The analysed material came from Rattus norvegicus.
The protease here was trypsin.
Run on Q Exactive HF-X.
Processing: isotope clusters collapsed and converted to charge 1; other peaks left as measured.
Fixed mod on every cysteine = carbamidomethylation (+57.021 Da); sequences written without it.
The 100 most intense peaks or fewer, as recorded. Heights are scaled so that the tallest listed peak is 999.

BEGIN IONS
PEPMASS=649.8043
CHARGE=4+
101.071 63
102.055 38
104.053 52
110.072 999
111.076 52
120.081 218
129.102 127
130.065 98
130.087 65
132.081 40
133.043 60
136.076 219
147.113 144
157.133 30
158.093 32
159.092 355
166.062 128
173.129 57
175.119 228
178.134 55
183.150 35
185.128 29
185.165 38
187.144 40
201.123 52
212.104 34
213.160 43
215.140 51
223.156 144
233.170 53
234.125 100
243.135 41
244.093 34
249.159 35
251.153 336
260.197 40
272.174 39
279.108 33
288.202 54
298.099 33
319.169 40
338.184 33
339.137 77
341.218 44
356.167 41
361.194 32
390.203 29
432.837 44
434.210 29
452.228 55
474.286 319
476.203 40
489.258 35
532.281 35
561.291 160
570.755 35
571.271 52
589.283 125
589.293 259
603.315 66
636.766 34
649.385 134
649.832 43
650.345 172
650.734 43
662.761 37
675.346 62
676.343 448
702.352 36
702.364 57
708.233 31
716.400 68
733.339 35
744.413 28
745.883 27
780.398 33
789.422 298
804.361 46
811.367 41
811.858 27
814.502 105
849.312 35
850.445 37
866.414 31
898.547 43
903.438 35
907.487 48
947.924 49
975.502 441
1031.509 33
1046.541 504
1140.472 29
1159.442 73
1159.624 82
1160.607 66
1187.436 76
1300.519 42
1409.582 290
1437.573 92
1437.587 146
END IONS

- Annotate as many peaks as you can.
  [(175.119, "y(1)"), (288.202, "y(2)"), (474.286, "y(3)"), (676.343, "y(5)"), (789.422, "y(6)"), (975.502, "y(7)"), (1046.541, "y(8)"), (1159.624, "y(9)"), (947.924, "y(14)^2+"), (251.153, "b(2)"), (338.184, "b(3)"), (452.228, "b(4)"), (589.283, "b(5)"), (702.364, "b(6)"), (1140.472, "b(9)"), (570.755, "b(9)^2+"), (1300.519, "b(10)"), (1437.573, "b(11)"), (811.367, "b(13)^2+"), (158.093, "y(1)-NH3"), (434.210, "b(4)-H2O"), (571.271, "b(5)-H2O"), (223.156, "a(2)"), (561.291, "a(5)"), (1409.582, "a(11)"), (157.133, "internal LA-CO"), (173.129, "internal LS-CO"), (185.128, "internal LA"), (201.123, "internal LS"), (298.099, "internal CH"), (476.203, "internal HSNH"), (110.072, "immonium H"), (133.043, "immonium C(cam)"), (136.076, "immonium Y"), (159.092, "immonium W"), (111.076, "immonium H 13C")]

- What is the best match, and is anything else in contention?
  LHSNHLYCDCHLAWLSDWLR, confident

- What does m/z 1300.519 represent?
  m/z 1300.519 is identified as b(10), representing the first 10 residues (LHSNHLYCDC), charge 1+.

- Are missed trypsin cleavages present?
  No missed sites.

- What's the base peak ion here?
  The annotation at m/z 110.072 is immonium H, which stands for the immonium ion of histidine.

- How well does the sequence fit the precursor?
  Calculated m/z 649.8048 implies an error of -0.7 ppm.